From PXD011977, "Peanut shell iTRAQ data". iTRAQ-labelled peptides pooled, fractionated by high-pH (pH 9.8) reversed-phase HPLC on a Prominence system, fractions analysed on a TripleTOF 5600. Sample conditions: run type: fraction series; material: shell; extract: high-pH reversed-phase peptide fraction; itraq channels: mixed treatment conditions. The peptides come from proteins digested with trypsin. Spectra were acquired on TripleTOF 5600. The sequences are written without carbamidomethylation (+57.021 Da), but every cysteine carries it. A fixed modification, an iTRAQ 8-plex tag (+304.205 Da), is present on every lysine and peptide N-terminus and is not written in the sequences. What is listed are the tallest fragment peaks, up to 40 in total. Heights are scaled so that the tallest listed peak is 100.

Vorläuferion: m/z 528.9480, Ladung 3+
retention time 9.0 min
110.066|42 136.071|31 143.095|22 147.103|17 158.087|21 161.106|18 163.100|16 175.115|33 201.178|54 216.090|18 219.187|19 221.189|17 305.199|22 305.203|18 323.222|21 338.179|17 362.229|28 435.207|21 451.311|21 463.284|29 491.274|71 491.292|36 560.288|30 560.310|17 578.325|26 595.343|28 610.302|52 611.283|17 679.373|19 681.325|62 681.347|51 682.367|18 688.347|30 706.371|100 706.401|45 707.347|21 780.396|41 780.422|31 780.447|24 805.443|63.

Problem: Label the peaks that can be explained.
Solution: y1 (175.115); y2 (338.179); y5 (610.302); y6 (681.325); y7 (780.396); b1 (362.229); b2 (491.274); b4 (706.371); b5 (805.443); b3-H2O (560.288); b4-H2O (688.347); a2 (463.284)

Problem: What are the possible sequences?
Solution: GESQVVAGTNYR (very strong)